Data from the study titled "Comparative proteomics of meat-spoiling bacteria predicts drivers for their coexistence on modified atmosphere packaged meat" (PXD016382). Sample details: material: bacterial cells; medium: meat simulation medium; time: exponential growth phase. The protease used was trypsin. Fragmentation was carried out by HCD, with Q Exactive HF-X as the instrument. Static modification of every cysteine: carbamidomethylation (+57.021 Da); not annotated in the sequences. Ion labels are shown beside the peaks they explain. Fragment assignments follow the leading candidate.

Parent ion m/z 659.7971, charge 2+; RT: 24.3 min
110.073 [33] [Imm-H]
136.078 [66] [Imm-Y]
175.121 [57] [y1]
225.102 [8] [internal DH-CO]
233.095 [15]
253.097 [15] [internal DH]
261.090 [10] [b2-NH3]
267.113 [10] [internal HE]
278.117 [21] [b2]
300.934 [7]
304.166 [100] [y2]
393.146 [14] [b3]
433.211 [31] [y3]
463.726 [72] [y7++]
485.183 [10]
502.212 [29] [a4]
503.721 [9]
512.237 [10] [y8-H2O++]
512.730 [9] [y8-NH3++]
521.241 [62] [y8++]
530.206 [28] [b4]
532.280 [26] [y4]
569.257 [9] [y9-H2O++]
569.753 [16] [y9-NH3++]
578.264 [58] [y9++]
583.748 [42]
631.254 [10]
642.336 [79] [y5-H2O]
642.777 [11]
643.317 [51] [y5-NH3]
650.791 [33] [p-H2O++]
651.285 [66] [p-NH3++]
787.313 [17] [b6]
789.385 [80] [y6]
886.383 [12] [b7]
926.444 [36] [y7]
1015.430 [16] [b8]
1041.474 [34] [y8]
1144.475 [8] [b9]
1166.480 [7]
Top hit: YNDHEQVEER
Confidence: very strong, 99%
PTMs: none | Formula: C54H79N17O22 | Calculated mass: 1317.5586 Da | Bond coverage: 8 of 9 | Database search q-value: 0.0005 | Source protein: Large ribosomal subunit assembly factor BipA (typA, A0A1D2L7H3) | Residues: 34-43 | Species: Brochothrix thermosphacta